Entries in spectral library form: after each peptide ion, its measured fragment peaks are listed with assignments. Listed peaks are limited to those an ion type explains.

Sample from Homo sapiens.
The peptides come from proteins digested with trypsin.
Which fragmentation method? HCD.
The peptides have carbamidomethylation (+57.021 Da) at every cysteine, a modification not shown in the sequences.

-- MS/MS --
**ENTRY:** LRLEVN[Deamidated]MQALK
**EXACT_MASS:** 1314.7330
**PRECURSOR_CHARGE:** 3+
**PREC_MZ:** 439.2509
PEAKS
m/z 512.319 (999) = b_4; m/z 726.415 (287) = b_6; m/z 484.324 (273) = a_4; m/z 705.360 (257) = y_6; m/z 147.113 (242) = y_1; m/z 331.234 (202) = y_3; m/z 253.166 (200) = b_2-NH3; m/z 590.333 (198) = y_5; m/z 442.265 (173) = y_4-NH3; m/z 129.102 (168) = y_1-H2O
m/z 270.193 (167) = b_2; m/z 459.292 (162) = y_4; m/z 611.387 (154) = b_5; m/z 260.197 (154) = y_2; m/z 130.086 (150) = y_1-NH3; m/z 157.134 (128) = int AL-CO; m/z 446.170 (97) = int N[Deamidated]MQA; m/z 583.393 (87) = a_5; m/z 331.144 (80) = int MQA; m/z 441.282 (79) = y_4-H2O
m/z 383.276 (77) = b_3; m/z 313.187 (68) = int QAL; m/z 200.103 (66) = int QA; m/z 256.663 (65) = b_4^2; m/z 708.404 (57) = b_6-H2O; m/z 375.133 (54) = int N[Deamidated]MQ; m/z 260.106 (47) = int MQ; m/z 399.236 (45) = int RLE; m/z 355.282 (41) = a_3; m/z 688.338 (38) = y_6-NH3
m/z 215.139 (37) = int LE-CO; m/z 857.453 (35) = b_7; m/z 243.134 (34) = int LE; m/z 185.129 (29) = int AL
Confidence: very high, 99%

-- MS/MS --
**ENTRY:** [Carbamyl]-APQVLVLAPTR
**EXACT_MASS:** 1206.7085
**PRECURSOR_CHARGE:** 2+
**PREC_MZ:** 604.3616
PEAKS
m/z 769.492 (999) = y_7; m/z 868.561 (797) = y_8; m/z 656.408 (685) = y_6; m/z 226.118 (594) = int PQ; m/z 557.340 (582) = y_5; m/z 325.187 (434) = int PQV; m/z 444.256 (396) = y_4; m/z 547.340 (333) = y_10^2; m/z 438.271 (207) = int PQVL; m/z 996.619 (195) = y_9
m/z 373.219 (195) = y_3; m/z 538.826 (134) = y_10-NH3^2; m/z 537.340 (112) = int PQVLV; m/z 439.226 (95) = b_4; m/z 198.124 (82) = int PQ-CO; m/z 323.134 (69) = b_3-NH3; m/z 552.312 (64) = b_5; m/z 356.192 (63) = y_3-NH3; m/z 340.161 (62) = b_3; m/z 489.808 (60) = y_9-H2O^2
m/z 979.596 (58) = y_9-NH3; m/z 175.119 (52) = y_1; m/z 422.203 (51) = b_4-NH3; m/z 650.421 (44) = int PQVLVL; m/z 228.135 (34) = int QV; m/z 141.102 (29) = int AP-CO; m/z 169.097 (28) = int AP; m/z 200.139 (28) = int QV-CO; m/z 213.160 (25) = int VL; m/z 212.103 (23) = b_2
m/z 427.230 (20) = y_4-NH3; m/z 341.218 (20) = int QVL; m/z 1093.675 (18) = y_10; m/z 411.235 (15) = a_4; m/z 535.287 (15) = b_5-NH3
Confidence: very high, 99%